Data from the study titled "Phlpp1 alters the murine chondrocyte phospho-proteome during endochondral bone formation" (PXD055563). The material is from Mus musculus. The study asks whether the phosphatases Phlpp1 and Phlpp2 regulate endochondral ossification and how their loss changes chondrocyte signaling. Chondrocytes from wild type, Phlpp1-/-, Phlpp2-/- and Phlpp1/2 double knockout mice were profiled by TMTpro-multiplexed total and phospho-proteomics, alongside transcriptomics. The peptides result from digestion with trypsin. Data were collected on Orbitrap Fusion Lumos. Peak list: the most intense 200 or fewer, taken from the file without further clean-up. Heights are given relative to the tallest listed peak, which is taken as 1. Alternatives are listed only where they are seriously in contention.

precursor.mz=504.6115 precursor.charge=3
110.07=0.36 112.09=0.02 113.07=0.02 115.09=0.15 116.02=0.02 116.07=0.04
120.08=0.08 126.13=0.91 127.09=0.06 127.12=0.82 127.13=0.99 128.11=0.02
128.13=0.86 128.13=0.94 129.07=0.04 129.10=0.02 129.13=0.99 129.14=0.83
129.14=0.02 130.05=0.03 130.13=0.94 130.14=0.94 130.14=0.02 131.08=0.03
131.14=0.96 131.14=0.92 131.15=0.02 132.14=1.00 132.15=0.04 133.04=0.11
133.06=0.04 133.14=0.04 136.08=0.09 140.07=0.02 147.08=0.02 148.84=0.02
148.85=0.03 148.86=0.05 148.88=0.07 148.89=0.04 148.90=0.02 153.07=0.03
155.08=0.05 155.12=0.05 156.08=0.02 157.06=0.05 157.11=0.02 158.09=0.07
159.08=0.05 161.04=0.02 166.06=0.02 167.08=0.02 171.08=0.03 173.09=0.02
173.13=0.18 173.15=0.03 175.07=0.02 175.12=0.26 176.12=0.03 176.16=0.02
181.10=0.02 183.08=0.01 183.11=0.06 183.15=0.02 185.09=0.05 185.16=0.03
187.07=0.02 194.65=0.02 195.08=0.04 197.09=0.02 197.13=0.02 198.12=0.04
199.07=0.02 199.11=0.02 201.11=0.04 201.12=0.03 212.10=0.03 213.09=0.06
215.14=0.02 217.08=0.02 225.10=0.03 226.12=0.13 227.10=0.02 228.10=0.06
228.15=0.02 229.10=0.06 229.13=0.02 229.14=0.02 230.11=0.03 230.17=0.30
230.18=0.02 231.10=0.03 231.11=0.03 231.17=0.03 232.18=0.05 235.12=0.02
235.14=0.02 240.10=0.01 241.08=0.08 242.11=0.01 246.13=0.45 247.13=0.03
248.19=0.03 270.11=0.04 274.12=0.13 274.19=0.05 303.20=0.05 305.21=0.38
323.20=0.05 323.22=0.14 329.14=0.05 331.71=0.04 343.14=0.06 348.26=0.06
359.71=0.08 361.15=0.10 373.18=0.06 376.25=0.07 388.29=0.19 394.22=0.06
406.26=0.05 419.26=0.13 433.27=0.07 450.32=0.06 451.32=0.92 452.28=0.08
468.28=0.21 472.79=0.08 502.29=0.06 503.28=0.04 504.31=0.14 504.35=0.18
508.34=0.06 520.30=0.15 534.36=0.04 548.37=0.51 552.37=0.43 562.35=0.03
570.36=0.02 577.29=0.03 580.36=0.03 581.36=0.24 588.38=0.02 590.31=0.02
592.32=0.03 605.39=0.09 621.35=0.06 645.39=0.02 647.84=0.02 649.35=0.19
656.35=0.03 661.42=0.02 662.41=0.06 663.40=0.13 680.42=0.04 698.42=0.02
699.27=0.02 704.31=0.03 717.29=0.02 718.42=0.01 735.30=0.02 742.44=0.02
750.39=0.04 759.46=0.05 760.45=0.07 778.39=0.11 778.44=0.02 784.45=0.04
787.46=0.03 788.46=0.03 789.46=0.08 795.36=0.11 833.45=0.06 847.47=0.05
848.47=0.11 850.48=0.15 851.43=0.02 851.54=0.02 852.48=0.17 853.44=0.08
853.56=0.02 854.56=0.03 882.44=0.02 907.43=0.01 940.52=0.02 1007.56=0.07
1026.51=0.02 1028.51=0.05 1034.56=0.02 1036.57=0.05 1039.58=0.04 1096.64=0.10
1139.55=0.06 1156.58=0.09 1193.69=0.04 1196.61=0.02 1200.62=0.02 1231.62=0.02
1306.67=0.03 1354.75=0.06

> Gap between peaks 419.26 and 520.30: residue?
Observed 101.04, residue mass 101.05, matched to threonine (T).

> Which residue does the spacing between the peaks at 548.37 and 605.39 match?
The gap comes to 57.02. The residue that fits is glycine (G), residue mass 57.02.

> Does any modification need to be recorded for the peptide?
Yes (a TMTpro tag on the N-terminus and a TMTpro tag on K8).

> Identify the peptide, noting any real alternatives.
1) [TMTpro]-NTEEEGPK[TMTpro] (0.99)

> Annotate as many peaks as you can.
y1 451.32
y2 548.37
y3 605.39
y3²⁺ 303.20
b1 419.26
b2 520.30
b3 649.35
b4 778.39
b5 907.43
b2-H2O 502.29
a3 621.35
a4 750.39
tag ion 305.21
reporter 126.13
reporter 127.12
reporter 127.13
reporter 128.13
reporter 128.13
reporter 129.13
reporter 129.14
reporter 129.14
reporter 130.13
reporter 130.14
reporter 130.14
reporter 131.14
reporter 131.14
reporter 131.15
reporter 132.14
reporter 132.15
reporter 133.14

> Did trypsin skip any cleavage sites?
No missed cleavages.

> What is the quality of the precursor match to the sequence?
Compared with the calculated m/z (504.6114), the error amounts to +0.2 ppm.